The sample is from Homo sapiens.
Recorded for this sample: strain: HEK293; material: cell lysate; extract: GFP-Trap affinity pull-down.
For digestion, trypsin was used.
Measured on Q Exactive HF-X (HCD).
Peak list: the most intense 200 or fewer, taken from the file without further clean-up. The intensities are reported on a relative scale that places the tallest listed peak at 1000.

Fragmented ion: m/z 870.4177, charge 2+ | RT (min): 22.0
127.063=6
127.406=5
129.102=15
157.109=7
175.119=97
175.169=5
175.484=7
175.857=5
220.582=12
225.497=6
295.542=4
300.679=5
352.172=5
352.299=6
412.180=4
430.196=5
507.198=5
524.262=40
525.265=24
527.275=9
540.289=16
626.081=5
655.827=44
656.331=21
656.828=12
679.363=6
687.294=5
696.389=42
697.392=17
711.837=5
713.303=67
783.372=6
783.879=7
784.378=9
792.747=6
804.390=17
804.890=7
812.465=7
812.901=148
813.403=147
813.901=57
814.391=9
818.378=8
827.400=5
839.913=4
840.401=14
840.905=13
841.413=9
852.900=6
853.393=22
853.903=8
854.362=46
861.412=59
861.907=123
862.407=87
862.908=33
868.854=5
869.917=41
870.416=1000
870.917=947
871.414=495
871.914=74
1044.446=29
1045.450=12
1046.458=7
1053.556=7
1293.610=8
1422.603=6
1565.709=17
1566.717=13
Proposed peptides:
#1 DGKEGAEEIDRHVER (0.90)
Modified residues: none
Monoisotopic mass: 1738.8234 Da
Explained intensity: 89%
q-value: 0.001
From protein: Pre-mRNA-splicing factor 38B (PRPF38B, Q5VTL8)
Organism: Homo sapiens
Measured neutral mass: 1738.821 Da
What each peak is: y(1)-H2O at 157.109 | y(1) at 175.119 | b(4)-H2O at 412.180 | b(4) at 430.196 | y(8)++ at 527.275 | y(4) at 540.289 | y(11)++ at 655.827 | y(11)++ M+1 at 656.331 | y(11)++ M+2 at 656.828 | y(5)-NH3 at 679.363 | b(7) at 687.294 | y(5) at 696.389 | y(5) M+1 at 697.392 | y(12)-NH3++ at 711.837 | b(14)++ at 783.372 | b(14)++ M+1 at 783.879 | b(14)++ M+2 at 784.378 | y(14)-NH3++ at 804.390 | y(14)-NH3++ M+1 at 804.890 | y(14)++ at 812.901 | y(14)++ M+1 at 813.403 | y(14)++ M+2 at 813.901 | prec-H2O++ at 861.412 | prec-NH3++ at 861.907 | prec-NH3++ M+1 at 862.407 | prec-NH3++ M+2 at 862.908 | prec++ at 870.416 | prec++ M+1 at 870.917 | prec++ M+2 at 871.414 | prec++ M+3 at 871.914 | b(10) at 1044.446 | b(10) M+1 at 1045.450 | b(10) M+2 at 1046.458 | y(8) at 1053.556 | y(11)-NH3 at 1293.610 | b(14) at 1565.709 | b(14) M+1 at 1566.717